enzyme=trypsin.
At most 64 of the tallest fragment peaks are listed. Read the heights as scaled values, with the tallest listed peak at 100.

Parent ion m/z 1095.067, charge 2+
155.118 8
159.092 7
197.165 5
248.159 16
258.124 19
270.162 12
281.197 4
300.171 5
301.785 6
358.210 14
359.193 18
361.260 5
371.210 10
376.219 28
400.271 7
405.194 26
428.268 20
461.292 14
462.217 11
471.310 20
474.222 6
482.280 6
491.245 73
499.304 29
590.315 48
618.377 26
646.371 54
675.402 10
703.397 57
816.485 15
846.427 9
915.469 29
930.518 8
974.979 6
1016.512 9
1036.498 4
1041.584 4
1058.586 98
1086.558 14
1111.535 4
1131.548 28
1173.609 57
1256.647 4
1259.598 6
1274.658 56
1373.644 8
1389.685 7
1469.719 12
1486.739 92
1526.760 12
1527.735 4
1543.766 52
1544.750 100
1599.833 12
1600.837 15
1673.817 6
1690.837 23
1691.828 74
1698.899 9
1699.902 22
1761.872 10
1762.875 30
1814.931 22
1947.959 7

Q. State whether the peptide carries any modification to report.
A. Yes. To report: deamidation on N10.

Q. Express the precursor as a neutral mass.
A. Multiplying (m/z − 1.00728) by 2 gives a neutral mass of 2188.119 Da.

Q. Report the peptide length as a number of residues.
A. 20 amino acid residues.

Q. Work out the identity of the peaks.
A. 248.159 = y2 +TK | 376.219 = y3 +Q | 491.245 = y4 +D | 590.315 = y5 +V | 816.485 = y7 +LL | 930.518 = y8 +N | 1058.586 = y10 +GA | 1173.609 = y11 +N[+0.9840] | 1274.658 = y12 +T | 1389.685 = y13 +D | 1543.766 = y15 +GP | 1690.837 = y16 +F | 1761.872 = y17 +A | 1947.959 = y18 +W | 428.268 = b3 +KIW | 499.304 = b4 +A | 646.371 = b5 +F | 703.397 = b6 +G | 915.469 = b8 +PD | 1016.512 = b9 +T | 1131.548 = b10 +N[+0.9840] | 1259.598 = b12 +GA | 1373.644 = b13 +N | 1486.739 = b14 +L | 1599.833 = b15 +L | 1698.899 = b16 +V | 358.210 = y3-H2O | 359.193 = y3-NH3 | 474.222 = y4-NH3 | 1256.647 = y12-H2O | 1526.760 = y15-NH3 | 1673.817 = y16-NH3 | 482.280 = b4-NH3 | 1469.719 = b14-NH3 | 400.271 = a3 | 471.310 = a4 | 618.377 = a5 | 675.402 = a6 | 1086.558 = prec-NH3^2+ | 258.124 = int(WA) | 300.171 = int(IW) | 371.210 = int(IWA) | 405.194 = int(WAF) | 462.217 = int(WAFG) | 159.092 = immonium W | 1600.837 = b15 iso1

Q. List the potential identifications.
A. KIWAFGPDTN[+0.9840]GANLLVDQTK [high, 99%]

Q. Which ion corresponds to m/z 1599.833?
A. The peak at m/z 1599.833 belongs to b15, i.e. the first 15 residues (KIWAFGPDTNGANLL), charge 1+.

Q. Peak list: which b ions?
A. b3, b4, b5, b6, b8, b9, b10, b12, b13, b14, b15 and b16.